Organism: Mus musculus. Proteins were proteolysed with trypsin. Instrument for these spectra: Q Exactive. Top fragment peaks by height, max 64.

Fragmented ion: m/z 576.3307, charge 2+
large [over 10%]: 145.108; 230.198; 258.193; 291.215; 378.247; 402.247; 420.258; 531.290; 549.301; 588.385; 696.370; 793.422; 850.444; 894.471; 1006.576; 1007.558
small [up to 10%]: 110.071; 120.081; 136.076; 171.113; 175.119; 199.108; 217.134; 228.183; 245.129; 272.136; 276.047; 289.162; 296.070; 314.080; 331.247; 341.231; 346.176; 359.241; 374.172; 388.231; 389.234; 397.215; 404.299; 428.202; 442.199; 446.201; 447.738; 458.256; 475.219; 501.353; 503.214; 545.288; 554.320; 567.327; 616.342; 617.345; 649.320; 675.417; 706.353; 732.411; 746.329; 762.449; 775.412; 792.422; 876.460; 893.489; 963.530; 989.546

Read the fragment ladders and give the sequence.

Precursor m/z 576.3307 at 2+ works out to 1150.647 Da neutral mass.

y ladder, read from the C-terminal end, beginning with water plus a proton (19.018):
y1 291.215: +272.197 = K(+144.10)
y2 420.258: +129.043 = E
y3 549.301: +129.043 = E
y4 696.370: +147.069 = F
y5 793.422: +97.052 = P
y6 894.471: +101.049 = T
Remaining mass between the last y ion and MH+: 257.18 = L/I with the terminal +144.10

The b series is read from the N-terminus and starts from a proton (1.007):
b1 258.193: +257.186 = L/I with the terminal +144.10
b2 359.241: +101.048 = T
b? 732.411: +373.170 = a gap, not read here
Beyond the last b ion, up to the whole peptide (MH+, less water): 401.23 = possibly E + K(+144.10) (order not shown)

Match = [+144.1021]-ITPFEEK[+144.1021], mass (calc.) = 1150.648 Da. The ladders do not distinguish L from I.

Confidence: 0.99
Peak annotations:
120.081 imm F
145.108 cleaved tag
171.113 int. TP-CO
199.108 int. TP
217.134 int. PF-CO
230.198 a1
245.129 int. PF
258.193 b1
291.215 y1
331.247 a2
341.231 b2-H2O
346.176 int. TPF
359.241 b2
374.172 int. PFE
397.215 y5++
402.247 y2-H2O
420.258 y2
447.738 y6++
475.219 int. TPFE
503.214 int. PFEE
531.290 y3-H2O
549.301 y3
567.327 parent-H2O++
696.370 y4
732.411 b5
775.412 y5-H2O
793.422 y5
876.460 y6-H2O
894.471 y6